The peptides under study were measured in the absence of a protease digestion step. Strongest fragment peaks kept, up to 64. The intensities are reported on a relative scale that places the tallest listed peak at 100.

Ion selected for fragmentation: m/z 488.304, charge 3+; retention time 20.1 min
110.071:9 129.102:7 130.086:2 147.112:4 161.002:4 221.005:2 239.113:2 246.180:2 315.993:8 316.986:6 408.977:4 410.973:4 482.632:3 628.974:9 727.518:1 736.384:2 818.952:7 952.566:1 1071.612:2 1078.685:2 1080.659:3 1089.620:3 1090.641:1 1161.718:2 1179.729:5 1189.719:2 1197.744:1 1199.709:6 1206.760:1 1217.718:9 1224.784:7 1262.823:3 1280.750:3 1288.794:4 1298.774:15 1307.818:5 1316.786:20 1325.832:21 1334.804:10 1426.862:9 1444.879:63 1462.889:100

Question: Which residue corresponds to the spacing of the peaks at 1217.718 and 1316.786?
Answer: A residue mass of 99.068, that of valine (V), matches the observed gap of 99.068.

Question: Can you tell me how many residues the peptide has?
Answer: Residue count: 12.

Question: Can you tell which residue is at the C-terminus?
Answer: The residue is lysine (K).

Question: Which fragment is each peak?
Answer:
mz,ion
110.071,Imm-H
129.102,y1-H2O
130.086,y1-NH3
147.112,y1
239.113,b2
246.180,y2
727.518,y6
736.384,b6
1071.612,b9-H2O
1089.620,b9
1189.719,a10
1199.709,b10-H2O
1217.718,b10
1224.784,y10
1288.794,a11
1298.774,b11-H2O
1307.818,y11-H2O
1316.786,b11
1325.832,y11
1462.889,precursor

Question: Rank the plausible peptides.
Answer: HTNNLRPKKKVK (prob. 0.99)

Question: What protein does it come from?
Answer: Ubiquitin-ribosomal protein eL40 fusion protein (UBA52, P63048), residues 117 to 128.

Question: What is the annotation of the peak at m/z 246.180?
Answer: The ion at m/z 246.180 is y2, corresponding to the last 2 residues (VK), charge 1+.

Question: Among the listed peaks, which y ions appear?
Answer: y1, y2, y6, y10 and y11.